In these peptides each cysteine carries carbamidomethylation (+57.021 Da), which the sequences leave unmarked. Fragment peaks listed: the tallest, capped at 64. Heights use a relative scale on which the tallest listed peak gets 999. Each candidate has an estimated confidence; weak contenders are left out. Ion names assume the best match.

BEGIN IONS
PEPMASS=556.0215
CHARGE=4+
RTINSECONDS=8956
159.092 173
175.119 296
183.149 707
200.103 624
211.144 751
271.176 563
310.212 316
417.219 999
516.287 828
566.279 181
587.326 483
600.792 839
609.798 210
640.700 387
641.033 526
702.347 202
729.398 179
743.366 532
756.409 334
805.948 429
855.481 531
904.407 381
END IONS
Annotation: 175.119: y1+ +R | 417.219: y3+ +NQ | 516.287: y4+ +V | 587.326: y5+ +A | 702.347: y6+ +D | 904.407: y8+ +SD | 729.398: b6+ | 566.279: b9++ +SWE | 609.798: b10++ +S | 600.792: b10-H2O++ | 159.092: immonium W
Match: HLDHLLSWESVSDDAVNQR (99%)
Modified residues: none | Molecular formula: C95H145N29O33 | Theoretical neutral mass: 2220.0560 Da | Mass error: +0.4 ppm | Explained intensity: 46% | From protein: Histidinol dehydrogenase (hisD, P59400) | Position in protein: 20-38 | Protein's organism: Pseudomonas putida | Residues whose order the peaks leave open: H1-L6, S7-E9, S12-D13, N17-Q18

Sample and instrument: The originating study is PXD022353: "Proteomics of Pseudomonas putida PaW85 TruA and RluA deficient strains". Biological source: Pseudomonas putida KT2440. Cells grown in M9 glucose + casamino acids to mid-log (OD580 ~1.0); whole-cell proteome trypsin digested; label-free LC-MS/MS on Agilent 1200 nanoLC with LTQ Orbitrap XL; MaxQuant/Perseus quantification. The sample: strain: PaW85 (KT2440 isogenic); material: whole cells; genotype: rluA deletion; medium: M9 glucose + casamino acids; time: mid-log phase. Protein digestion was performed with trypsin. The instrument in this experiment was LTQ Orbitrap XL.